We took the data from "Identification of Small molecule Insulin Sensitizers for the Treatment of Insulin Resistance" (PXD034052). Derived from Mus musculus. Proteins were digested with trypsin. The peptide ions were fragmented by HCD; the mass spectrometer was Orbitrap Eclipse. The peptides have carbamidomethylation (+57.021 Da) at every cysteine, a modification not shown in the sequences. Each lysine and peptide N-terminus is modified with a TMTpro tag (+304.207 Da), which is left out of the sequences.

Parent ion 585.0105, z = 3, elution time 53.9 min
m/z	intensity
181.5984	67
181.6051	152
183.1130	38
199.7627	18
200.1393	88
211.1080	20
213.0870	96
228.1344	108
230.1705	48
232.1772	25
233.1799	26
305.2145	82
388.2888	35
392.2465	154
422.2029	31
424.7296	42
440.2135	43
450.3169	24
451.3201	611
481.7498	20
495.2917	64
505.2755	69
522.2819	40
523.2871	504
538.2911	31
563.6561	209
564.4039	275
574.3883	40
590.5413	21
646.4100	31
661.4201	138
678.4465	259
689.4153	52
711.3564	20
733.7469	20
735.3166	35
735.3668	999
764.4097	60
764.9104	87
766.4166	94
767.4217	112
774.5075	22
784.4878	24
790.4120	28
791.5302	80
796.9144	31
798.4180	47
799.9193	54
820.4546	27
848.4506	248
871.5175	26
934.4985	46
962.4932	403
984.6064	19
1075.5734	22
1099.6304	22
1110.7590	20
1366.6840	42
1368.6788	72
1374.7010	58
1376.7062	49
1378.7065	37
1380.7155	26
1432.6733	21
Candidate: SMPDLNLNLK
Certainty: confident, 99%
Monoisotopic mass: 1752.0101 Da
Precursor mass error: -0.2 ppm
Intensity explained: 69%
Backbone bonds with an ion: 8 of 9
Labelled peaks:
b4+ 735.3668
y1+ 451.3201
b2+ 523.2871
b6+ 962.4932
y2+ 564.4039
y3+ 678.4465
b5+ 848.4506
b1+ 392.2465
y3-NH3+ 661.4201
int. LN 228.1344
int. PD 213.0870
int. LN-CO 200.1393
intact tag 305.2145
y4+ 791.5302
b2-H2O+ 505.2755
a2+ 495.2917
a6+ 934.4985
int. PDLN 440.2135
a5+ 820.4546
y4-NH3+ 774.5075
b7+ 1075.5734